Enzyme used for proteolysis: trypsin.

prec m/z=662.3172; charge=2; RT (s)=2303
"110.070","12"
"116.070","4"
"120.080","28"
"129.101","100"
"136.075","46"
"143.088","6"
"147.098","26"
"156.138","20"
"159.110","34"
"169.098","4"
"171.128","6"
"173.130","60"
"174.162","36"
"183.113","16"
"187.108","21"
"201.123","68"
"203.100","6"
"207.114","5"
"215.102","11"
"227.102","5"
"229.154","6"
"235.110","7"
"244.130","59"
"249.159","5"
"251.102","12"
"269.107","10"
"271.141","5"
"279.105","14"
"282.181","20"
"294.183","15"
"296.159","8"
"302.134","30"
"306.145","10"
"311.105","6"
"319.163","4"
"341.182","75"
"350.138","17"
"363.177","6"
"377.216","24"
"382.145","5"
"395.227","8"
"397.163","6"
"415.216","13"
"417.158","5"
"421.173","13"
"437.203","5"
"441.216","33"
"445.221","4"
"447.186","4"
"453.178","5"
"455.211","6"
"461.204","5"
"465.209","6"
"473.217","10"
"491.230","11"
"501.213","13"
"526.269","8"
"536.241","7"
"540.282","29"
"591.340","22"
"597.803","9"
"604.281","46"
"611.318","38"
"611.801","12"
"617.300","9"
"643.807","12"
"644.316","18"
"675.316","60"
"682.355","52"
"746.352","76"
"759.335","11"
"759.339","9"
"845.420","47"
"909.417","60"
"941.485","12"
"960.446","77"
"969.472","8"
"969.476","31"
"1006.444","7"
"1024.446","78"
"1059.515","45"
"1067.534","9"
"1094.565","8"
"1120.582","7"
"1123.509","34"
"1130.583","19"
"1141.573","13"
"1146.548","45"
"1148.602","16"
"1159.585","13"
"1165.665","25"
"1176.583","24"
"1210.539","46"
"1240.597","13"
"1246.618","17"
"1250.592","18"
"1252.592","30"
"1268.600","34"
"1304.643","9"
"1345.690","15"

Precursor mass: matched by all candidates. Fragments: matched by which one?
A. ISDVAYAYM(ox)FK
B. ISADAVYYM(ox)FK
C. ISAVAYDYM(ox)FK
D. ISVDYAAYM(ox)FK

(D)
Ion types: b and y; matched: 10 for A, 6 for B, 6 for C and 12 for D.

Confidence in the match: secure, 99%
Peak assignments: 294.183 y2 +FK, 441.216 y3 +M(ox), 604.281 y4 +Y, 675.316 y5 +A, 746.352 y6 +A, 909.417 y7 +Y, 455.211 y7^2, 1024.446 y8 +D, 1123.509 y9 +V, 1210.539 y10 +S, 201.123 b2 +IS, 415.216 b4 +VD, 129.101 y1-18, 377.216 y3-64, 540.282 y4-64, 611.318 y5-64, 682.355 y6-64, 845.420 y7-64, 960.446 y8-64, 1059.515 y9-64, 1146.548 y10-64, 183.113 b2-18, 282.181 b3-18, 173.130 a2, 302.134 internal-SVD, 306.145 internal-YAA, 382.145 internal-AYM(ox), 421.173 internal-DYAA, 453.178 internal-AAYM(ox), 120.080 F immonium, 136.075 Y immonium